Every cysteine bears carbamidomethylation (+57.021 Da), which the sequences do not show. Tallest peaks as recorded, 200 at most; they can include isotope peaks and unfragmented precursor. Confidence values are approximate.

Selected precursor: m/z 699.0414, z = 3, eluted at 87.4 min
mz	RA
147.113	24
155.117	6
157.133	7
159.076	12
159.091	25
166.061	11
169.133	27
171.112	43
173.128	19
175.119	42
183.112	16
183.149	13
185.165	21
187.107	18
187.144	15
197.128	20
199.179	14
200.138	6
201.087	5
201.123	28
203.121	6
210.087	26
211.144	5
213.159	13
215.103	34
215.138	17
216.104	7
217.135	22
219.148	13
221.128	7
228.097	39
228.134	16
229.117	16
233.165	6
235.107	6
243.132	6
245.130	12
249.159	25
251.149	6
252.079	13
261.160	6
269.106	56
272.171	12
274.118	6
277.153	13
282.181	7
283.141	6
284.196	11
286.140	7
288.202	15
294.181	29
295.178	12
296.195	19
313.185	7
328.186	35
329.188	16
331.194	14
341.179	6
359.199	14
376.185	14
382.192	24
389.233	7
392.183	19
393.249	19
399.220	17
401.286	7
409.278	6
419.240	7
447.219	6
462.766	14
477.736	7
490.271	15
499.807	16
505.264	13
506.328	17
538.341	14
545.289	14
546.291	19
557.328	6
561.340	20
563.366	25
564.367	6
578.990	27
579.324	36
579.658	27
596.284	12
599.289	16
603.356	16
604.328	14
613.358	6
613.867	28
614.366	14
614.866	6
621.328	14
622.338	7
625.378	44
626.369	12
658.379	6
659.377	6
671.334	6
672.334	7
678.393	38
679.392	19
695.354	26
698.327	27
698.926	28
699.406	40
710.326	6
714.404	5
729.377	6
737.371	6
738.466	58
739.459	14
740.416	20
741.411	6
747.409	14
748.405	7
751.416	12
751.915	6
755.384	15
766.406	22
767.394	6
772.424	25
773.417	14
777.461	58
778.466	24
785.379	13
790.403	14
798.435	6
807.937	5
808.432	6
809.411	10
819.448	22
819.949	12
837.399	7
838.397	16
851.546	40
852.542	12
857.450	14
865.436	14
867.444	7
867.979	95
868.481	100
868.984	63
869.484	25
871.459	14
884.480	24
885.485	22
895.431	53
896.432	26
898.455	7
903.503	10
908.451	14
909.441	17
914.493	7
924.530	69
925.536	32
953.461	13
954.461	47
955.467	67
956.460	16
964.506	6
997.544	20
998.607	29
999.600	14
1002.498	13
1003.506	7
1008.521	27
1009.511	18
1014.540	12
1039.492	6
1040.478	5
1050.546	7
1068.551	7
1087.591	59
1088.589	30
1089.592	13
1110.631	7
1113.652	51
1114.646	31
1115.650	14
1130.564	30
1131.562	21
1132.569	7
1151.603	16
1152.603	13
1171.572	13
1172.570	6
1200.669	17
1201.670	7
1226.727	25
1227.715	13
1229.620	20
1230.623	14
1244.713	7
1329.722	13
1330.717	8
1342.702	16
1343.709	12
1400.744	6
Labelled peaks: [(924.530, "y7"), (1087.591, "y8"), (777.461, "y6"), (269.106, "b2"), (895.431, "b8"), (175.119, "y1"), (678.393, "y5"), (328.186, "internal LVD"), (925.536, "y7 M+1"), (1088.589, "y8 M+1"), (1008.521, "b9"), (695.354, "b6"), (896.432, "b8 M+1"), (563.366, "y4"), (382.192, "b3"), (778.466, "y6 M+1"), (679.392, "y5 M+1"), (1200.669, "y9"), (329.188, "internal LVD M+1"), (857.450, "y14 2+"), (376.185, "internal DFL"), (462.766, "y7 2+"), (1089.592, "y8 M+2"), (1329.722, "y10"), (1171.572, "b10"), (596.284, "b5"), (1330.717, "y10 M+1"), (1201.670, "y9 M+1"), (282.181, "y4 2+"), (389.233, "y6 2+"), (286.140, "internal DVA"), (867.444, "a8"), (564.367, "y4 M+1"), (808.432, "y13 2+ M+1"), (200.138, "y3-NH3 2+"), (1400.744, "y11"), (1172.570, "b10 M+1"), (807.937, "y13 2+")]
Top hit: MHLVDVAELYFVDFLKR, 99%
Monoisotopic mass: 2094.0972 Da
Matched intensity: 23%
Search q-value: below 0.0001
Organism: Nasonia vitripennis
Neutral mass: 2094.102 Da
Likely interfering peptide: GTSLPPVVLVQMMHLAFPR, charge 3, m/z 698.38; its peaks: b2 159.076, y2 272.171, y3 419.240, y5 603.356, y6 740.416, y7 871.459, y8 1002.498, y9 1130.564, y10 1229.620, y11 1342.702

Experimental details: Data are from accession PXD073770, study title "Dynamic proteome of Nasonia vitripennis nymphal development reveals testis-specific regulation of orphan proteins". The analysed material came from Nasonia vitripennis. Proteolysis: trypsin. For these measurements the instrument was Q Exactive HF.